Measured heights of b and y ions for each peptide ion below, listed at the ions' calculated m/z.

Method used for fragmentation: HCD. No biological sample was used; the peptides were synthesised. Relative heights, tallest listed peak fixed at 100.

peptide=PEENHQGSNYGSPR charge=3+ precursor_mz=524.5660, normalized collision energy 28
227.10	27	b(2)
359.20	12	y(3)
368.16	56	b(6)²⁺
396.67	22	b(7)²⁺
416.23	83	y(4)
440.18	23	b(8)²⁺
483.23	14	y(9)²⁺
497.20	28	b(9)²⁺
551.75	19	y(10)²⁺
578.74	15	b(10)²⁺
579.29	47	y(5)
607.25	35	b(5)
608.78	17	y(11)²⁺
673.30	61	y(12)²⁺
693.33	18	y(6)
737.82	100	y(13)²⁺
837.38	55	y(8)
965.44	13	y(9)

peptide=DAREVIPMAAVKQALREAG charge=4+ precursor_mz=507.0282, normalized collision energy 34
147.08	2	y(2)
187.07	5	b(2)
273.16	1	y(5)²⁺
286.15	8	b(5)²⁺
342.69	1	b(6)²⁺
343.17	6	b(3)
372.70	2	y(7)²⁺
391.21	5	b(7)²⁺
432.22	4	y(4)
436.75	7	y(8)²⁺
447.92	38	y(13)³⁺
472.22	20	b(4)
486.29	6	y(9)²⁺
521.80	7	y(10)²⁺
545.30	8	y(5)
557.32	45	y(11)²⁺
571.28	100	b(5)
616.34	18	y(6)
622.84	29	y(12)²⁺
671.37	84	y(13)²⁺
684.37	50	b(6)
744.40	21	y(7)
872.49	16	y(8)
971.56	6	y(9)
1042.60	4	y(10)
1113.64	5	y(11)
1244.68	1	y(12)

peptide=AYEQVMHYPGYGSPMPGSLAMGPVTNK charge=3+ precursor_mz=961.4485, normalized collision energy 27
147.11	3	y(1)
235.11	6	b(2)
261.16	10	y(2)
362.20	6	y(3)
492.21	5	b(4)
558.32	13	y(5)
586.31	98	y(12)²⁺
591.28	11	b(5)
615.35	30	y(6)
698.80	7	b(12)²⁺
700.36	25	y(14)²⁺
746.39	27	y(7)
790.85	9	b(14)²⁺
817.42	28	y(8)
859.38	15	b(7)
882.43	7	y(18)²⁺
930.51	17	y(9)
930.95	8	y(19)²⁺
1017.54	33	y(10)
1022.44	36	b(8)
1074.56	8	y(11)
1171.61	100	y(12)
1176.51	8	b(10)
1339.58	7	b(11)
1399.71	17	y(14)
1483.63	23	b(13)
1711.72	15	b(15)

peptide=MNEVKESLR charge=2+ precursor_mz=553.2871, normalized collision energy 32
175.12	21	y(1)
246.09	61	b(2)
288.20	5	y(2)
316.69	5	y(5)²⁺
366.22	10	y(6)²⁺
375.13	78	b(3)
375.24	30	y(3)
409.69	1	b(7)²⁺
430.75	16	y(7)²⁺
474.20	9	b(4)
487.77	84	y(8)²⁺
504.28	61	y(4)
602.30	1	b(5)
632.37	100	y(5)
731.44	59	y(6)
818.37	1	b(7)
860.48	43	y(7)
931.46	1	b(8)
974.53	22	y(8)

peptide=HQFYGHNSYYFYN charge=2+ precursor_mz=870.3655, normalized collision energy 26
133.06	8	y(1)
266.12	20	b(2)
296.12	31	y(2)
413.19	5	b(3)
442.69	5	b(7)²⁺
443.19	14	y(3)
486.21	20	b(8)²⁺
567.74	45	b(9)²⁺
606.26	6	y(4)
633.28	7	b(5)
649.27	100	b(10)²⁺
722.81	67	b(11)²⁺
769.32	5	y(5)
770.34	7	b(6)
804.34	32	b(12)²⁺
884.38	6	b(7)
971.41	7	b(8)
1107.45	4	y(8)
1134.48	11	b(9)
1297.54	30	b(10)
1444.61	19	b(11)
1474.61	9	y(11)

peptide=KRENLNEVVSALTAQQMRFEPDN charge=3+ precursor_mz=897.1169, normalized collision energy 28
133.06	15	y(1)
248.09	12	y(2)
345.14	78	y(3)
442.73	9	b(7)²⁺
492.27	18	b(8)²⁺
541.80	6	b(9)²⁺
585.32	5	b(10)²⁺
620.84	19	b(11)²⁺
677.38	12	b(12)²⁺
725.34	10	y(12)²⁺
727.90	10	b(13)²⁺
763.42	5	b(14)²⁺
777.35	6	y(6)
827.45	4	b(15)²⁺
884.46	7	b(7)
908.39	13	y(7)
983.53	9	b(8)
1035.05	11	b(18)²⁺
1036.45	6	y(8)
1108.58	8	b(19)²⁺
1173.11	100	b(20)²⁺
1235.55	8	y(10)
1336.59	7	y(11)

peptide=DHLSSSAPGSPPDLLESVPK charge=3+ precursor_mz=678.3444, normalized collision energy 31
147.11	15	y(1)
244.17	25	y(2)
253.09	10	b(2)
366.18	12	b(3)
426.70	3	b(9)²⁺
430.27	4	y(4)
453.21	5	b(4)
470.21	3	b(10)²⁺
499.28	8	y(9)²⁺
540.24	3	b(5)
547.81	100	y(10)²⁺
559.31	3	y(5)
627.27	6	b(6)
668.36	12	y(13)²⁺
698.31	25	b(7)
939.42	13	b(10)
997.56	24	y(9)
1094.61	18	y(10)
1238.66	4	y(12)

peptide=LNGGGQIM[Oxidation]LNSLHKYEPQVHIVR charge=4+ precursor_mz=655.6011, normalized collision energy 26
228.13	49	b(2)
285.16	7	b(3)
424.76	9	y(7)²⁺
573.98	8	y(14)³⁺
591.30	20	b(16)³⁺
634.86	8	y(10)²⁺
660.69	28	y(16)³⁺
676.34	9	b(13)²⁺
698.38	52	y(17)³⁺
760.08	22	y(19)³⁺
779.08	19	y(20)³⁺
798.09	100	y(21)³⁺
803.45	13	y(13)²⁺
836.10	29	y(22)³⁺
848.51	17	y(7)
860.47	9	y(14)²⁺
917.01	15	y(15)²⁺
990.53	11	y(16)²⁺
1196.63	12	y(21)²⁺
1214.62	65	b(12)

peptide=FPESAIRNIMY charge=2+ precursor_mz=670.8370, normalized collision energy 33
182.08	41	y(1)
245.13	29	b(2)
313.12	22	y(2)
374.17	12	b(3)
401.22	3	b(7)²⁺
458.24	28	b(8)²⁺
461.20	5	b(4)
514.78	23	b(9)²⁺
532.24	4	b(5)
580.30	4	b(10)²⁺
597.30	46	y(10)²⁺
696.35	22	y(5)
801.43	5	b(7)
809.43	25	y(6)
880.47	30	y(7)
915.47	30	b(8)
967.50	100	y(8)
1028.55	24	b(9)
1096.55	90	y(9)
1159.59	8	b(10)
1193.60	23	y(10)

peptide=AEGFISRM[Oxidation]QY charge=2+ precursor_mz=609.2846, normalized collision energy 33
182.08	9	y(1)
201.09	84	b(2)
258.11	61	b(3)
310.14	3	y(2)
405.18	17	b(4)
407.20	7	y(6)²⁺
457.18	3	y(3)
509.24	1	y(8)²⁺
518.26	1	b(5)
613.28	12	y(4)
700.31	100	y(5)
761.39	8	b(7)
813.39	79	y(6)
908.43	5	b(8)
960.46	15	y(7)
1017.48	72	y(8)
1036.49	3	b(9)
1146.52	2	y(9)

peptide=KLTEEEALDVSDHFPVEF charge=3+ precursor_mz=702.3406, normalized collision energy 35
166.09	100	y(1)
242.19	7	b(2)
295.13	5	y(2)
491.25	4	y(4)
601.32	4	b(5)
730.36	9	b(6)
734.35	28	b(13)²⁺
801.40	11	b(7)
807.89	23	b(14)²⁺
856.41	5	b(15)²⁺
905.95	5	b(16)²⁺
914.48	6	b(8)
1029.51	9	b(9)
1128.58	4	b(10)
1330.64	6	b(12)

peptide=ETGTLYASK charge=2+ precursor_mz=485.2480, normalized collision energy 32
147.11	92	y(1)
234.14	42	y(2)
305.18	54	y(3)
468.25	100	y(4)
581.33	52	y(5)
682.38	14	y(6)
739.40	56	y(7)

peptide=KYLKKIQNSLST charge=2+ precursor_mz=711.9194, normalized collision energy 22
207.10	4	y(2)
292.17	7	b(2)
405.25	7	b(3)
533.34	6	b(4)
552.33	6	b(9)²⁺
608.87	100	b(10)²⁺
647.87	31	y(11)²⁺
652.39	79	b(11)²⁺
774.52	10	b(6)
890.49	13	y(8)
902.58	7	b(7)
1018.59	9	y(9)
1131.67	13	y(10)
1294.74	6	y(11)